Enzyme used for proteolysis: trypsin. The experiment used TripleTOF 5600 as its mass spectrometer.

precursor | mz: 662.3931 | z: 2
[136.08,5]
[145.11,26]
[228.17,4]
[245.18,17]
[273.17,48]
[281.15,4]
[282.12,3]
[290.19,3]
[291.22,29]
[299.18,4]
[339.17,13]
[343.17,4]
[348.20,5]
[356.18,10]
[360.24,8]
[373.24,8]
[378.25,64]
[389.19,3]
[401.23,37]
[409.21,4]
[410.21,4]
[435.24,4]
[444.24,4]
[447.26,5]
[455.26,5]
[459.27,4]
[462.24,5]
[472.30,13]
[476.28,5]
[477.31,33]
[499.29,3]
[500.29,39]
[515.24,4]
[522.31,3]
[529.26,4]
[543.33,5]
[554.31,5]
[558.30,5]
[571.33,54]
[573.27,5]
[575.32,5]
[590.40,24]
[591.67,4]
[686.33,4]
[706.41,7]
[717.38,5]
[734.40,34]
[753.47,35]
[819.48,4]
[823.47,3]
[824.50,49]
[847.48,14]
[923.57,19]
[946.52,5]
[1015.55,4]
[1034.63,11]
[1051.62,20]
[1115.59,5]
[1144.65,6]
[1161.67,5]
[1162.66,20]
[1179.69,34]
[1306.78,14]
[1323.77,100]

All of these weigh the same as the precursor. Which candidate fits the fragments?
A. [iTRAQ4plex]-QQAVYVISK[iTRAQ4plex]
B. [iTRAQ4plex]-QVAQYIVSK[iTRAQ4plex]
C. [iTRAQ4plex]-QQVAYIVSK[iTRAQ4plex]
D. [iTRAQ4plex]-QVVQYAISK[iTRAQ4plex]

C ([iTRAQ4plex]-QQVAYIVSK[iTRAQ4plex]). Number of matched b and y ions: 10 for A, 10 for B, 14 for C and 4 for D.

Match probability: 99%
Peaks accounted for: Imm-Y at 136.08 | whole tag at 145.11 | b1 at 273.17 | y1 at 291.22 | a2 at 373.24 | y2 at 378.25 | b2 at 401.23 | VAYI internal at 447.26 | QVAY internal at 462.24 | a3 at 472.30 | y3 at 477.31 | b3 at 500.29 | a4 at 543.33 | b4-NH3 at 554.31 | b4 at 571.33 | y4 at 590.40 | b5-NH3 at 717.38 | b5 at 734.40 | y5 at 753.47 | a6 at 819.48 | y6 at 824.50 | b6 at 847.48 | y7 at 923.57 | b8-H2O at 1015.55 | y8 at 1051.62